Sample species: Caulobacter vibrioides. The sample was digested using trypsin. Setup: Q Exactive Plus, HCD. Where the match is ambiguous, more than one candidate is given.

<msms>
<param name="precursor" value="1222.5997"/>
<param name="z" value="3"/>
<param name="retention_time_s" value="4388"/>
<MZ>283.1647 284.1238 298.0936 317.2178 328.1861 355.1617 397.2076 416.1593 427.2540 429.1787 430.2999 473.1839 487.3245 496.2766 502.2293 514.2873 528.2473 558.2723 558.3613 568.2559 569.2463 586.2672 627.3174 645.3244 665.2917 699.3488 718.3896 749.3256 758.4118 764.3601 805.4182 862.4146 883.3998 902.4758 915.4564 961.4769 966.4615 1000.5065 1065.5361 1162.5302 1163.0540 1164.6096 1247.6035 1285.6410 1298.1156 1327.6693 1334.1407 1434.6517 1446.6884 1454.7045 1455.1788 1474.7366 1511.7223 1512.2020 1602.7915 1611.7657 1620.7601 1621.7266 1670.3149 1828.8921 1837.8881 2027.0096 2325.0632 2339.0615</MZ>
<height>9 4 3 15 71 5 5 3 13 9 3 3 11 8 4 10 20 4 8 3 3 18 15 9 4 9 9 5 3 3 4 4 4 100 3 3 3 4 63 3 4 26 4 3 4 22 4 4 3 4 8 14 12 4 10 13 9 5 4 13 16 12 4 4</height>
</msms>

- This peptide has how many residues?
  Residue count: 34.

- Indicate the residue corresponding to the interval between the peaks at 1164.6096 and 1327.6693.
  Measured gap 163.0597 versus residue mass 163.0633: a match to tyrosine (Y).

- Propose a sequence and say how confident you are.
  * DLVVSMLNQATGLHC[Carbamidomethyl]PTPEGAFYVYPSC[Carbamidomethyl]AGLIGK (confidence 99%)

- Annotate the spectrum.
  317.22 is y3 | 430.30 is y4 | 487.32 is y5 | 558.36 is y6 | 718.39 is y7 | 805.42 is y8 | 902.48 is y9 | 1065.54 is y10 | 1164.61 is y11 | 1327.67 is y12 | 1474.74 is y13 | 1602.79 is y15 | 1828.89 is y17 | 2027.01 is y19 | 1162.53 is y21++ | 1247.60 is y23++ | 1298.12 is y24++ | 1454.70 is y27++ | 328.19 is b3 | 427.25 is b4 | 514.29 is b5 | 645.32 is b6 | 758.41 is b7 | 1000.51 is b9 | 1837.89 is b17 | 1611.77 is y30-NH3++ | 496.28 is b5-H2O | 627.32 is b6-H2O | 284.12 is int(PEG) | 298.09 is int(HC[Carbamidomethyl]) | 355.16 is int(PEGA) | 416.16 is int(PSC[Carbamidomethyl]A) | 473.18 is int(PSC[Carbamidomethyl]AG) | 502.23 is int(PEGAF) | 586.27 is int(PSC[Carbamidomethyl]AGL) | 665.29 is int(PEGAFY)

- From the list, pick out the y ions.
  y3, y4, y5, y6, y7, y8, y9, y10, y11, y12, y13, y15, y17, y19, y21, y23, y24 and y27.

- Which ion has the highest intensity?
  m/z 902.4758 is due to y9, that is, the last 9 residues (PSCAGLIGK), charge 1+.

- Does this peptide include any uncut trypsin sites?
  No.

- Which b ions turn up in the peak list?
  b3, b4, b5, b6, b7, b9 and b17.